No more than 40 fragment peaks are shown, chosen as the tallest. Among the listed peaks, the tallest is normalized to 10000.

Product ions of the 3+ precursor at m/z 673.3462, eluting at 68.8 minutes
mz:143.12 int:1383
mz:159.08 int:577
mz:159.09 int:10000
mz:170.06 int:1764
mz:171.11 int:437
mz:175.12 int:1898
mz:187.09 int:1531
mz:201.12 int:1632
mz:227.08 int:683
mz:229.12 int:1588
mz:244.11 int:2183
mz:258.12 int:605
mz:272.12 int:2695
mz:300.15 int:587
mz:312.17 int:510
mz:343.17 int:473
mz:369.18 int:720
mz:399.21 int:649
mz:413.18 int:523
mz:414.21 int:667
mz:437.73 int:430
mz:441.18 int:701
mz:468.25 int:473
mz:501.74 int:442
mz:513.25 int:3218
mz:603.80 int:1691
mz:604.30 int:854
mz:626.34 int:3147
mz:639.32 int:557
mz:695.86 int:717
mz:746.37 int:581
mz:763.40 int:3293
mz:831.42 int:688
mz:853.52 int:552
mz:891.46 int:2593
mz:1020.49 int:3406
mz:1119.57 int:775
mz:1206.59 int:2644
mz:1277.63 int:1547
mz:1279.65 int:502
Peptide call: VAWGVDLASVEQHINSHR (prob. 0.99)
Modifications: none | Calculated monoisotopic mass: 2017.0130 Da | Explained intensity: 84% | Cleavages seen: 15 of 17 | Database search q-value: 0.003 | Protein: Desmoplakin (DSP, P15924) | Position in protein: 205-222 | Cleavage: one end was not made by the enzyme
Annotated peaks:
mz:143.12 int:1383 "a2"
mz:159.08 int:577 "unassigned"
mz:159.09 int:10000 "Imm-W"
mz:170.06 int:1764 "unassigned"
mz:171.11 int:437 "b2"
mz:175.12 int:1898 "y1"
mz:187.09 int:1531 "unassigned"
mz:201.12 int:1632 "internal-DL-CO"
mz:227.08 int:683 "unassigned"
mz:229.12 int:1588 "internal-DL"
mz:244.11 int:2183 "internal-WG"
mz:258.12 int:605 "internal-AW"
mz:272.12 int:2695 "internal-GVD"
mz:300.15 int:587 "internal-DLA"
mz:312.17 int:510 "y2"
mz:343.17 int:473 "unassigned"
mz:369.18 int:720 "unassigned"
mz:399.21 int:649 "y3"
mz:413.18 int:523 "unassigned"
mz:414.21 int:667 "b4"
mz:437.73 int:430 "unassigned"
mz:441.18 int:701 "unassigned"
mz:468.25 int:473 "unassigned"
mz:501.74 int:442 "y8-H2O++"
mz:513.25 int:3218 "y4"
mz:603.80 int:1691 "y10++"
mz:604.30 int:854 "unassigned"
mz:626.34 int:3147 "y5"
mz:639.32 int:557 "y11++"
mz:695.86 int:717 "y12++"
mz:746.37 int:581 "y6-NH3"
mz:763.40 int:3293 "y6"
mz:831.42 int:688 "y15++"
mz:853.52 int:552 "unassigned"
mz:891.46 int:2593 "y7"
mz:1020.49 int:3406 "y8"
mz:1119.57 int:775 "y9"
mz:1206.59 int:2644 "y10"
mz:1277.63 int:1547 "y11"
mz:1279.65 int:502 "unassigned"

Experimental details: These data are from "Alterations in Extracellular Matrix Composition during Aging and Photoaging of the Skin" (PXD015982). The sample derives from Homo sapiens. Experimental condition: material: skin, forearm (sun-exposed); extract: insoluble ECM fraction (CNBr digest). For digestion, trypsin was used. Spectra from LTQ Orbitrap Velos, fragmentation method HCD.